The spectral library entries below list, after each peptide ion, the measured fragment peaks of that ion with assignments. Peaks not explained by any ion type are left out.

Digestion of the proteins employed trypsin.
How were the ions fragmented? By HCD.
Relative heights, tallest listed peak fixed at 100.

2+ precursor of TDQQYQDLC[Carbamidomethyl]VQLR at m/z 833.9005
{175.119, 29} (y1)
{189.087, 10} (a2)
{217.082, 22} (b2)
{242.150, 18} (int QL)
{244.093, 12} (int DQ)
{257.124, 20} (int QQ)
{288.203, 13} (y2)
{292.131, 10} (int QY)
{327.131, 10} (b3-H2O)
{345.141, 29} (b3)
{372.152, 6} (int DQQ)
{416.262, 33} (y3)
{420.188, 5} (int QQY)
{455.192, 6} (b4-H2O)
{473.200, 25} (b4)
{515.332, 16} (y4)
{636.261, 11} (b5)
{652.830, 7} (y10-H2O++)
{675.362, 41} (y5)
{716.853, 15} (y11-H2O++)
{788.449, 48} (y6)
{903.474, 65} (y7)
{1014.513, 15} (y8-NH3)
{1031.532, 96} (y8)
{1194.597, 100} (y9)
{1305.639, 15} (y10-NH3)
{1322.655, 31} (y10)
{1433.686, 7} (y11-NH3)
Assignment confidence: 0.99

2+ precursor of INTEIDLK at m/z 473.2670
{102.055, 16} (Imm-E)
{129.102, 86} (y1-H2O)
{130.086, 40} (y1-NH3)
{147.113, 77} (y1)
{200.140, 18} (a2)
{201.125, 16} (int ID-CO)
{211.108, 29} (b2-NH3)
{216.098, 18} (int NT)
{228.136, 36} (b2)
{229.119, 11} (int ID)
{231.098, 21} (int TE)
{242.188, 10} (y2-H2O)
{260.198, 100} (y2)
{329.180, 13} (b3)
{375.223, 27} (y3)
{407.717, 8} (y7-H2O++)
{441.198, 16} (b4-NH3)
{459.212, 23} (int TEID)
{488.309, 34} (y4)
{617.357, 18} (y5)
{718.399, 83} (y6)
{814.433, 19} (y7-H2O)
{815.421, 52} (y7-NH3)
{832.446, 85} (y7)
Assignment confidence: 0.99

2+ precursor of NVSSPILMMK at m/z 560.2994
{129.103, 18} (y1-H2O)
{130.086, 7} (y1-NH3)
{147.113, 14} (y1)
{186.124, 100} (a2)
{197.092, 3} (b2-NH3)
{214.120, 19} (b2)
{278.154, 7} (y2)
{324.229, 7} (int PIL)
{385.209, 5} (int SSPI)
{409.194, 12} (y3)
{522.281, 10} (y4)
{732.415, 15} (y6)
{819.447, 7} (y7)
{906.479, 37} (y8)
Assignment confidence: 0.99

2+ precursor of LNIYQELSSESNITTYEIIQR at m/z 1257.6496
{175.119, 14} (y1)
{228.135, 60} (b2)
{292.129, 14} (int YQ)
{303.179, 16} (y2)
{341.219, 35} (b3)
{416.263, 16} (y3)
{421.171, 11} (int YQE)
{529.351, 14} (y4)
{534.256, 12} (int IYQE)
{658.393, 18} (y5)
{761.383, 25} (b6)
{821.451, 19} (y6)
{922.502, 27} (y7)
{1023.553, 55} (y8)
{1136.615, 14} (y9)
{1250.670, 18} (y10)
{1337.719, 45} (y11)
{1466.757, 26} (y12)
{1553.775, 62} (y13)
{1622.802, 10} (y14-H2O)
{1640.822, 100} (y14)
{1753.893, 37} (y15)
{1882.939, 30} (y16)
{1993.999, 11} (y17-NH3)
{2011.004, 26} (y17)
Assignment confidence: 0.99

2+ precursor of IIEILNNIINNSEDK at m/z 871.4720
{199.181, 100} (a2)
{227.176, 64} (b2)
{244.130, 10} (y2-H2O)
{342.176, 10} (int LNN)
{356.219, 75} (b3)
{441.310, 7} (a4)
{469.304, 24} (b4)
{478.216, 7} (y4)
{592.257, 9} (y5)
{706.301, 43} (y6)
{819.391, 37} (y7)
{932.477, 15} (y8)
{1046.516, 15} (y9)
{1143.526, 11} (y10-NH3)
{1160.546, 39} (y10)
{1256.622, 11} (y11-NH3)
{1273.643, 36} (y11)
{1369.690, 7} (y12-NH3)
Assignment confidence: 0.99